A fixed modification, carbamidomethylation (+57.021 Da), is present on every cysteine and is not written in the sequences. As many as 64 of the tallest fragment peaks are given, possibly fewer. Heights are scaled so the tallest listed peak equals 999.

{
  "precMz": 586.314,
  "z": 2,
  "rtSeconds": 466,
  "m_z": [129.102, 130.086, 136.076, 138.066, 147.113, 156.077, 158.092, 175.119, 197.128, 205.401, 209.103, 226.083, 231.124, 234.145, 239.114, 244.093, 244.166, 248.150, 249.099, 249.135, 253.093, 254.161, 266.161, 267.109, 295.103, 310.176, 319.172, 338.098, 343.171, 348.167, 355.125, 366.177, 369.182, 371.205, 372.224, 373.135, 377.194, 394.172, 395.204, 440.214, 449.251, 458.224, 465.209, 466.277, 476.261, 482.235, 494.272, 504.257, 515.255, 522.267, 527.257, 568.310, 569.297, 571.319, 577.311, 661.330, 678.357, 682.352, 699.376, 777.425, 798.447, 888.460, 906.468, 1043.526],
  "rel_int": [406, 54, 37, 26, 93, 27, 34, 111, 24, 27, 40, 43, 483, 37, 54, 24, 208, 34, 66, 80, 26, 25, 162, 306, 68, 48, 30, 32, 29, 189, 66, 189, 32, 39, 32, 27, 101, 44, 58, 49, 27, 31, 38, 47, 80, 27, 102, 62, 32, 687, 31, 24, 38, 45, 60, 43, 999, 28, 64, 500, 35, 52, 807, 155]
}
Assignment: KHEVPVYGSR
Confidence in the match: 99%
PTMs: none | Calculated mass: 1170.6146 Da | Share of listed intensity explained: 68% | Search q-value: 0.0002 | Source protein: Transducin-like enhancer protein 7 (TLE7, A0A1W2PR48) | Protein positions: 285-294
Peaks accounted for:
m/z 175.12: y1
m/z 319.17: y3
m/z 482.24: y4
m/z 678.36: y6
m/z 777.43: y7
m/z 906.47: y8
m/z 1043.53: y9
m/z 522.27: y9(2+)
m/z 266.16: b2
m/z 395.20: b3
m/z 494.27: b4
m/z 158.09: y1-17
m/z 465.21: y4-17
m/z 661.33: y6-17
m/z 888.46: y8-18
m/z 248.15: b2-18
m/z 249.14: b2-17
m/z 377.19: b3-18
m/z 476.26: b4-18
m/z 466.28: a4
m/z 577.31: prec-18(2+)
m/z 197.13: int(VP)
m/z 239.11: int(HE-28)
m/z 249.10: int(HE-18)
m/z 267.11: int(HE)
m/z 348.17: int(HEV-18)
m/z 366.18: int(HEV)
m/z 136.08: Y immonium

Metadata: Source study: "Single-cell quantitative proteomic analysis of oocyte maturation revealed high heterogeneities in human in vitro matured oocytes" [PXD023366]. Organism of origin: Homo sapiens. Sample details: material: oocyte (single cell); time: germinal vesicle stage; treatment: none (immature). Protein cleavage by trypsin. Acquisition details: instrument Q Exactive HF, fragmentation HCD.